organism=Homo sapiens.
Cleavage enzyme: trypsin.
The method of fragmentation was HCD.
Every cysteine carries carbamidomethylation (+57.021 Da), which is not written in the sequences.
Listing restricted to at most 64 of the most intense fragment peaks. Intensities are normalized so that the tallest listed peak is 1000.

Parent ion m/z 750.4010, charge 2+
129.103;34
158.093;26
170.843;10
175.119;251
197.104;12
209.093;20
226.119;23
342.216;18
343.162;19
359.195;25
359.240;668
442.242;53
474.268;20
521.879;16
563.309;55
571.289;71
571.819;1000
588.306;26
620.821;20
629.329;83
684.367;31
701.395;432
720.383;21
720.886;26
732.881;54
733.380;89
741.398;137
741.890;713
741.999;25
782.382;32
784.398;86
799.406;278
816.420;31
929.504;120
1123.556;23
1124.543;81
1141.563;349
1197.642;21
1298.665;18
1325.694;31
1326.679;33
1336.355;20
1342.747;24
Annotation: y1+ (175.119); y3+ (359.240); y4+ (474.268); y5+ (588.306); y6+ (701.395); y7+ (816.420); y8+ (929.504); y10++ (571.819); y11++ (629.329); b5+ (571.289); b7+ (799.406); b10+ (1141.563); b12+ (1325.694); y1-NH3+ (158.093); y3-NH3+ (342.216); y10-NH3++ (563.309); y11-NH3++ (620.821); b2-NH3+ (226.119); b7-NH3+ (782.382); b10-H2O+ (1123.556); b10-NH3+ (1124.543); prec-H2O++ (741.398); prec-NH3++ (741.890); int DLN (343.162); int DGRL (442.242)
Rank 1: NKDGRLDLNDLAR (confidence 0.99)
Modifications: none; Calculated mass: 1498.7852 Da; Precursor mass error: +1.5 ppm; Explained intensity: 89%; Cleavages seen: 9 of 12; Protein match: Secretagogin (SCGN, O76038); Position in protein: 164-176; Measured neutral mass: 1498.787 Da; Residues whose order the peaks leave open: N1-K2, G4-R5, L11-A12